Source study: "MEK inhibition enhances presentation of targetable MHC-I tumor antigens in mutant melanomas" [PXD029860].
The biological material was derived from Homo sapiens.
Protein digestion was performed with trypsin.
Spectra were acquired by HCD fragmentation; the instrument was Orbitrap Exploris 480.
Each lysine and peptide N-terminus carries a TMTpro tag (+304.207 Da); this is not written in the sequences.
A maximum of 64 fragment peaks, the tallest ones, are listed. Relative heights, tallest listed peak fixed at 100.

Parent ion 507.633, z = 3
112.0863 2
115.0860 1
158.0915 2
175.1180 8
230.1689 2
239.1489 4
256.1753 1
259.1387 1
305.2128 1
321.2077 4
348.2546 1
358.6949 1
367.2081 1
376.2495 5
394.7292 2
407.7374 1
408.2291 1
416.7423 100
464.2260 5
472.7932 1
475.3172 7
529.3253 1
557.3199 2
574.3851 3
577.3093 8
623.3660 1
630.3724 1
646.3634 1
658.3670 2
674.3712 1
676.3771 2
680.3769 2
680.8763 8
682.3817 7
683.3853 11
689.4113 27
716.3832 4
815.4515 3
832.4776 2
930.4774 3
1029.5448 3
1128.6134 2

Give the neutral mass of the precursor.
Subtract 1.00728 from the m/z and multiply the result by 3: 1519.877 Da.

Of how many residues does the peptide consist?
Peptide length = 11 residues.

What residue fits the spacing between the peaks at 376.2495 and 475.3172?
They sit 99.0677 apart, and that matches valine (V) (residue mass 99.0684).

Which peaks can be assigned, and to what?
y1 +R 175.1180, y4 +GMT 464.2260, y5 +I 577.3093, y6^2 +R 367.2081, y7 +V 832.4776, y7^2 416.7423, b1 +A 376.2495, b2 +V 475.3172, b3 +V 574.3851, b4 +D 689.4113, b6^2 +VR 472.7932, b9^2 +IGM 623.3660, y1-17 158.0915, y2-17 259.1387, y6-17 716.3832, y6-17^2 358.6949, y7-17 815.4515, y7-18^2 407.7374, y7-17^2 408.2291, y8-17 930.4774, y9-17 1029.5448, y10-17 1128.6134, a1 348.2546, VR internal 256.1753, imm(R-17) 112.0863, whole tag 305.2128

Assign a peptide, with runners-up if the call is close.
AVVDVRIGMTR
Chance of being right: 99%